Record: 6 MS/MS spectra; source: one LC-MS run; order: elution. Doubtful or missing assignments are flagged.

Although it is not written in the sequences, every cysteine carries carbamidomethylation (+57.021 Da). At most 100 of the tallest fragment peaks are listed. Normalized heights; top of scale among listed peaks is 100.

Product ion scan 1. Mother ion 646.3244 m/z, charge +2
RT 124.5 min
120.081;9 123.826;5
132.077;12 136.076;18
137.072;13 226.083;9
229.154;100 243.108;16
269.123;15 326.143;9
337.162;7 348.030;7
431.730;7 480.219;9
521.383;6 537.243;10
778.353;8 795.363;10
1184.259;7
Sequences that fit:
#1 NQGGLGGPGGPGNPL	0.60
Peak assignments: 226.083 (b2-NH3+); 229.154 (y2+); 243.108 (b2+); 269.123 (internal PGN); 326.143 (internal GPGN); 480.219 (internal PGGPGN); 778.353 (b10-NH3+); 795.363 (b10+)

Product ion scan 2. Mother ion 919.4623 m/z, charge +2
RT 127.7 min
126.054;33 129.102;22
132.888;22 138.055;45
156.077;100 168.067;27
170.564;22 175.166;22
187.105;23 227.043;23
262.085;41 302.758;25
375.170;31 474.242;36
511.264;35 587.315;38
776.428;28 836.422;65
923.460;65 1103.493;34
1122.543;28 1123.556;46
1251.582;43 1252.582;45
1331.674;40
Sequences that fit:
#1 VLM[+15.9949]NLEAQSPDIAQGVH	0.90
Peak assignments: 156.077 (y1+); 262.085 (internal M[+15.9949]N); 375.170 (internal LM[+15.9949]N); 474.242 (b4+); 511.264 (y5+); 587.315 (b5+); 836.422 (y8+); 923.460 (y9+); 1122.543 (y11+); 1251.582 (y12+); 1252.582 (y12+ isotope)

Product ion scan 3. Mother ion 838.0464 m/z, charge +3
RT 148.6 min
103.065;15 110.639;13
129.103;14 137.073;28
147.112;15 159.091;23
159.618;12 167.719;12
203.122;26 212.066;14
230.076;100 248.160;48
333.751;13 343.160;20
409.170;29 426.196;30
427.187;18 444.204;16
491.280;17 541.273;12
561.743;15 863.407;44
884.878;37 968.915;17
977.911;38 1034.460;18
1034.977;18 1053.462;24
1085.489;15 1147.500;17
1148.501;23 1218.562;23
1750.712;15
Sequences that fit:
#1 DNLTLWTSDMQDEVGAEDKDTK selected as M+1	0.90
Peak assignments: 129.103 (y1-H2O+); 147.112 (y1+); 159.091 (imm(W)); 212.066 (b2-H2O+); 230.076 (b2+); 248.160 (y2+); 343.160 (b3+); 426.196 (b4-H2O+); 444.204 (b4+); 491.280 (y4+); 863.407 (y8+); 884.878 (y16++); 968.915 (y17-H2O++); 977.911 (y17++); 1034.460 (y18++)

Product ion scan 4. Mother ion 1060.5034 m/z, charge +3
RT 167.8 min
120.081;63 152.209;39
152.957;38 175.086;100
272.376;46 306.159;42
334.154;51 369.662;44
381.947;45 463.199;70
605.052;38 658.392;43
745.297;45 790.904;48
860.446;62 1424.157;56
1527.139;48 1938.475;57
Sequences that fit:
#1 FWEVVCEEHGIDPTGTYQGLSDLQLER selected as M+1	0.55
Peak assignments: 120.081 (imm(F)); 306.159 (a2+); 334.154 (b2+); 463.199 (b3+); 658.392 (y5+); 790.904 (y14++); 860.446 (y7+)

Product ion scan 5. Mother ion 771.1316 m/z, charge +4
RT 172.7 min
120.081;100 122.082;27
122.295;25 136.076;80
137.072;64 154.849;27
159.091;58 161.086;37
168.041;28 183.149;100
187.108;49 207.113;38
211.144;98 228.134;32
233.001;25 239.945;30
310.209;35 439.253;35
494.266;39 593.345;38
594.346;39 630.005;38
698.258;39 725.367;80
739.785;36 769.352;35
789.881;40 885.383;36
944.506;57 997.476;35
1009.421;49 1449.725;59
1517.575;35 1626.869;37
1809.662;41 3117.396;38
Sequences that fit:
#1 YASICQDNGLAPIVEPEILLDGDHGIDR selected as M+1	0.45
#2 YASICQDN[+0.9840]GLAPIVEPEILLDGDHGIDR	0.10
Peak assignments for the leading candidate: 136.076 (imm(Y)); 207.113 (a2+); 439.253 (internal PIVE); 630.005 (y17+++); 725.367 (y13++); 769.352 (y7+); 789.881 (y14++); 944.506 (y17++); 997.476 (y9+); 1009.421 (b9+); 1449.725 (y13+)

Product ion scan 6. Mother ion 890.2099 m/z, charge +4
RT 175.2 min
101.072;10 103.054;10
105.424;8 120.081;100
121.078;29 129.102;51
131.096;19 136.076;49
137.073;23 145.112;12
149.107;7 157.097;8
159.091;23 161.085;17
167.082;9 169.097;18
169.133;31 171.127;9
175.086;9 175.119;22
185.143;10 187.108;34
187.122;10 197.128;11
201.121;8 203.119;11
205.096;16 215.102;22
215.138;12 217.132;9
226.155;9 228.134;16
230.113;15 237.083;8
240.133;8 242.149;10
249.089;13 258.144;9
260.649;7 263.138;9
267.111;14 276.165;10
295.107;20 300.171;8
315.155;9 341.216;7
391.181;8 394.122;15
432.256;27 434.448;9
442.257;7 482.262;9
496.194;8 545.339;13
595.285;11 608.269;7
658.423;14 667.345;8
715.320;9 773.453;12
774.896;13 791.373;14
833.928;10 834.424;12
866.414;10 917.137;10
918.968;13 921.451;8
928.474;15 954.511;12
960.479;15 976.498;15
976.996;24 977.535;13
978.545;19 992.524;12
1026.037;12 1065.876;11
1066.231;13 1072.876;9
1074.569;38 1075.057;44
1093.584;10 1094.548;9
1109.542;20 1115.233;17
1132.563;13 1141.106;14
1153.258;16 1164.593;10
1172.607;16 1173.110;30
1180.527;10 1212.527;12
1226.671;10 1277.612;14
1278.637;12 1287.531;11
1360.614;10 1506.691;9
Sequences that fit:
#1 VDFGYNLFEKPVPVDAVFNKDEM[+15.9949]IDIIGVTR selected as M+1	0.95
Peak assignments: 120.081 (imm(F)); 136.076 (imm(Y)); 175.119 (y1+); 187.108 (a2+); 215.102 (b2+); 240.133 (internal GVT-H2O); 258.144 (internal GVT); 276.165 (y2+); 432.256 (y4+); 482.262 (internal PVDAV); 545.339 (y5+); 658.423 (y6+); 773.453 (y7+); 791.373 (b7-H2O+); 833.928 (y14++); 834.424 (y14++ isotope); 918.968 (y16++); 954.511 (y25+++); 976.498 (y17++); 976.996 (y17++ isotope); 992.524 (y26+++); 1026.037 (y18++); 1065.876 (y28+++); 1074.569 (y19++); 1094.548 (b29+++); 1153.258 (y30+++); 1172.607 (y21++); 1173.110 (y21++ isotope)

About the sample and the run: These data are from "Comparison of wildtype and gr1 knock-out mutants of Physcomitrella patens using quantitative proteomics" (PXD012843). The sample was prepared from Physcomitrium patens. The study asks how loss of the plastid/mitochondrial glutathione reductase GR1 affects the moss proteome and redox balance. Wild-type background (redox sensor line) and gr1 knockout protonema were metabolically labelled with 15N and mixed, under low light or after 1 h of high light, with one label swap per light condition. Sample details: material: protonema; treatment: low light; mixed genotypes: wild type background (plastid roGFP2 sensor line) and gr1 knockout. Digestion protease: trypsin. MS2 spectra: HCD, acquired on Q Exactive.